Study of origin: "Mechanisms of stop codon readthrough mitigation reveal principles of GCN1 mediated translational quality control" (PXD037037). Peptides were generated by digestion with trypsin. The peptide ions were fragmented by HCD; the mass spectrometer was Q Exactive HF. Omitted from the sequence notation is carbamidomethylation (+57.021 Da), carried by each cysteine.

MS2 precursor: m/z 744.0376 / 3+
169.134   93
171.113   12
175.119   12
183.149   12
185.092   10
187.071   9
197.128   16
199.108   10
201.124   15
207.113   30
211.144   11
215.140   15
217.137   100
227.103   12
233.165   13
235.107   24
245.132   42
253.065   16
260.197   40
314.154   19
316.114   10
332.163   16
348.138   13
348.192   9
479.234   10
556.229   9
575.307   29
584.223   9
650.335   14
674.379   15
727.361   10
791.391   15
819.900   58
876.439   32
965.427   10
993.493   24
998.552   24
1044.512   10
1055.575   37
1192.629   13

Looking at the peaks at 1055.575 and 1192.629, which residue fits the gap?
Between the peaks lies a gap of 137.054, matching histidine (H), for which the residue mass is 137.059.

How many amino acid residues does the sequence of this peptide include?
22 residues long.

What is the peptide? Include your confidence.
IMSFIGGACTHGPGAVVGEELK
Estimated probability: 0.99
Could also be: nothing close

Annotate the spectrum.
int IG 171.113 | int GE 187.071 | int SF-CO 207.113 | a2 217.137 | int SF 235.107 | b2 245.132 | y2 260.197 | b3-H2O 314.154 | int GEE 316.114 | b3 332.163 | int SFI 348.192 | b4 479.234 | y5 575.307 | y6 674.379 | y14++ 727.361 | y16++ 791.391 | y17++ 819.900 | y18++ 876.439 | y20++ 993.493 | y10 998.552 | y11 1055.575 | y12 1192.629

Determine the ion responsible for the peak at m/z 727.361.
m/z 727.361 represents y14++, namely the last 14 residues (CTHGPGAVVGEELK), charge 2+.

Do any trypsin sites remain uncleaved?
The peptide contains none.

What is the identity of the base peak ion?
m/z: 217.137 | Ion: a2 | Description: the first 2 residues (IM), charge 1+, minus CO